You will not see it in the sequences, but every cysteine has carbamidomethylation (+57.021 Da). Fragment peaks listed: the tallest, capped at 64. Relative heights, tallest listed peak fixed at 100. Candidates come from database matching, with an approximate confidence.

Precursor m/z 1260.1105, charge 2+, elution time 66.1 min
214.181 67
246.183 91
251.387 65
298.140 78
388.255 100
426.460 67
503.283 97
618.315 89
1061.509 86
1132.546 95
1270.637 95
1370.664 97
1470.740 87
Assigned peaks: 246.18 [y2+ +VK], 388.26 [y4+ +AA], 503.28 [y5+ +D], 618.32 [y6+ +D], 1061.51 [y10+], 1132.55 [y11+ +A], 1370.66 [y13+ +TH], 298.14 [b3-H2O+]
Putative peptide: VSEITYGNWVTHASQVEDDAAVK - 0.90
Molecular formula: C110H167N29O39
Calculated monoisotopic mass: 2518.1976 Da
Precursor error: +3.5 ppm
Bonds covered: 7 of 22
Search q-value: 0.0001
Residues the ladder does not order: V1-V10, T11-H12, S14-E17, V22-K23

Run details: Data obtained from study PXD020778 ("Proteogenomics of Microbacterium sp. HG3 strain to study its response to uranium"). Origin (species): Microbacterium sp. Digest: trypsin. Spectra were acquired on Q Exactive HF.